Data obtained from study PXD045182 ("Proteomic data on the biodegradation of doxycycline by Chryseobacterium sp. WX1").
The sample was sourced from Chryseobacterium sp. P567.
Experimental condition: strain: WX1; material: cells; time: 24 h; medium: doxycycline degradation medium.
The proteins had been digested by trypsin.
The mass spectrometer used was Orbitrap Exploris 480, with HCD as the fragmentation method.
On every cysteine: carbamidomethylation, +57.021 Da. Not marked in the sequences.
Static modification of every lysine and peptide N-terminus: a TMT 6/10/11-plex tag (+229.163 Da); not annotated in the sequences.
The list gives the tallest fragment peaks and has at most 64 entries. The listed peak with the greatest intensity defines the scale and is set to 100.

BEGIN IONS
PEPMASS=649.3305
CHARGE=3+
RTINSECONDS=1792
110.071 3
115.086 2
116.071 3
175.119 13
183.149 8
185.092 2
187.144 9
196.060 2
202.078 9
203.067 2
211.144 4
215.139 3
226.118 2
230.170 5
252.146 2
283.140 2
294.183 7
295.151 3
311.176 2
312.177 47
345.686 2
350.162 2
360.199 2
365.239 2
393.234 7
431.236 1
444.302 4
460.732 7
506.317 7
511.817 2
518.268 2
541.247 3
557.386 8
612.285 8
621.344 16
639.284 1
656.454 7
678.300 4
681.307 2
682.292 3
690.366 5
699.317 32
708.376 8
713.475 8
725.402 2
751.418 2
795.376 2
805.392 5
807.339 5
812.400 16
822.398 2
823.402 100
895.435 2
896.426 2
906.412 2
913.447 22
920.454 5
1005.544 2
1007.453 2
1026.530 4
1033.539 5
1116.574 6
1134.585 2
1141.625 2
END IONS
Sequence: YLDSDPLTISANDHR
Certainty: 99%
Modifications: only the fixed ones; Precursor mass error: -2.4 ppm; Matched intensity: 79%; Backbone bonds with an ion: 13 of 14; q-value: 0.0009; Order not fixed by the main ion series: N12-D13
Matched peaks:
y(1) 175.119
y(2) 312.177
y(4) 541.247
y(5) 612.285
y(6) 699.317
y(6)++ 350.162
y(7) 812.400
y(8) 913.447
y(9) 1026.530
b(1) 393.234
b(2) 506.317
b(3) 621.344
b(4) 708.376
b(5) 823.402
b(6) 920.454
b(7) 1033.539
b(8) 1134.585
y(2)-NH3 295.151
y(6)-H2O 681.307
y(6)-NH3 682.292
y(7)-NH3 795.376
y(8)-H2O 895.435
y(8)-NH3 896.426
b(4)-H2O 690.366
b(5)-H2O 805.392
b(8)-H2O 1116.574
a(1) 365.239
a(7) 1005.544
int PL-CO 183.149
int LT-CO 187.144
int DS 203.067
int PL 211.144
int LT 215.139
immonium H 110.071
tag ion 230.170